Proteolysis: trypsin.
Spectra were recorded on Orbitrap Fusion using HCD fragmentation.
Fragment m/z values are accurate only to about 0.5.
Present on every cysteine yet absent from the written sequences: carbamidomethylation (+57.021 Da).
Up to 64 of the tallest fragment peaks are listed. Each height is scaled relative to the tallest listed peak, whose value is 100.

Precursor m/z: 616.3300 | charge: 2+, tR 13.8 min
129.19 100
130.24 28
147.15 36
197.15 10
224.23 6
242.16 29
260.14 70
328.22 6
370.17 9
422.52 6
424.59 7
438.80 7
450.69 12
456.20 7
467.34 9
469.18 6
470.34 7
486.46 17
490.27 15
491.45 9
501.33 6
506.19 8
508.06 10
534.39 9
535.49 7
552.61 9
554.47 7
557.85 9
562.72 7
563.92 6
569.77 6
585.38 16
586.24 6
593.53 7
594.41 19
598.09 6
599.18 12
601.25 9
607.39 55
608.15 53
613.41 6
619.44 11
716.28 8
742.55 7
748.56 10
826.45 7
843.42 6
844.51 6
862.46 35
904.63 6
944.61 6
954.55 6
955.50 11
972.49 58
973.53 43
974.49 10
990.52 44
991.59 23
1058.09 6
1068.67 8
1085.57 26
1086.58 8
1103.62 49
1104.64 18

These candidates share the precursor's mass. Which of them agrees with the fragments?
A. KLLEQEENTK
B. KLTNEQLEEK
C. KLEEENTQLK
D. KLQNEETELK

KLQNEETELK, option D. b and y ion matches: 9 for A, 7 for B, 11 for C and 18 for D.

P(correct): 99%
Fragment annotation: 129.19 -> y1-H2O, 260.14 -> y2, 972.49 -> b8, 607.39 -> precursor-H2O 2+, 1103.62 -> y9, 990.52 -> y8, 973.53 -> b8 M+1, 147.15 -> y1, 862.46 -> y7, 242.16 -> b2, 1085.57 -> b9, 991.59 -> y8 M+1, 1104.64 -> y9 M+1, 585.38 -> a5, 490.27 -> y4, 619.44 -> y5, 955.50 -> b8-NH3, 467.34 -> b4-NH3, 370.17 -> b3, 552.61 -> y9 2+, 742.55 -> b6, 826.45 -> b7-NH3, 954.55 -> b8-H2O, 844.51 -> y7-H2O, 224.23 -> b2-H2O, 843.42 -> b7, 613.41 -> b5